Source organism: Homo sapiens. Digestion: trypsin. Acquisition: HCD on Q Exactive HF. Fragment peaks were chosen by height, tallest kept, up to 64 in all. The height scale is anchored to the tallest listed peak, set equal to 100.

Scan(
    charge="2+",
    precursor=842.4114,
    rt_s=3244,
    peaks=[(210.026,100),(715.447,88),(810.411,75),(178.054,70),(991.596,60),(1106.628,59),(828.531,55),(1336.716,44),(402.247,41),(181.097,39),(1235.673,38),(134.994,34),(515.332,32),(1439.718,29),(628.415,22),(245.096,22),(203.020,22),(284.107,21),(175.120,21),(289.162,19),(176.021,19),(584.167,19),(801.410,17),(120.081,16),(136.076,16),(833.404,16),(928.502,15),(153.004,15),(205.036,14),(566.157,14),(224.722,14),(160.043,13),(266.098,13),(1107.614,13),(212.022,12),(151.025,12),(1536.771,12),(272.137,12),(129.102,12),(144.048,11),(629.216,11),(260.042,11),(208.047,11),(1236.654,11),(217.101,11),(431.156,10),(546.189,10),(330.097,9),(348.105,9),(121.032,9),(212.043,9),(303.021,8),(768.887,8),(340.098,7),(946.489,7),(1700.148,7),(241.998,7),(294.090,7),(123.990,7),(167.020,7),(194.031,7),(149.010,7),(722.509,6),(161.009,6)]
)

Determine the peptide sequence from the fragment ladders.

With a charge of 2+, the precursor at m/z 842.4114 amounts to 1682.808 Da as a neutral molecule.

Series: y; read from: C-terminus; start: water plus a proton (19.018):
y1 175.120: +156.102 = R
y2 289.162: +114.042 = N
y3 402.247: +113.085 = L/I
y4 515.332: +113.085 = L/I
y5 628.415: +113.083 = L/I
y6 715.447: +87.032 = S
y7 828.531: +113.084 = L/I
y8 991.596: +163.065 = Y
y9 1106.628: +115.032 = D
y10 1235.673: +129.045 = E
y11 1336.716: +101.043 = T
y12 1439.718: +103.002 = C
y13 1536.771: +97.053 = P
Step from the last y ion to MH+: 147.04 = M(+15.99)

b-ion ladder, read starting at the N-terminus, from a single proton (1.007):
b2 245.096: +244.089 = a gap that fits D + E, or M(+15.99) + P (order open)
b3 348.105: +103.009 = C

Peptide: M[+15.9949]PCTEDYLSLILNR | calculated mass: 1682.801 Da. These steps cannot tell L from I.

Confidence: firm, 98%
Fragment assignments:
y6	715.447
prec-CH4SO++	810.411
y8	991.596
y9	1106.628
y7	828.531
y11	1336.716
y3	402.247
b2-CH4SO	181.097
y10	1235.673
y4	515.332
y12	1439.718
y5	628.415
b2	245.096
b3-CH4SO	284.107
y1	175.120
y2	289.162
imm Y	136.076
prec-H2O++	833.404
y13	1536.771
y2-NH3	272.137
a2	217.101
int. PCTED	546.189
b3-H2O	330.097
b3	348.105
y13++	768.887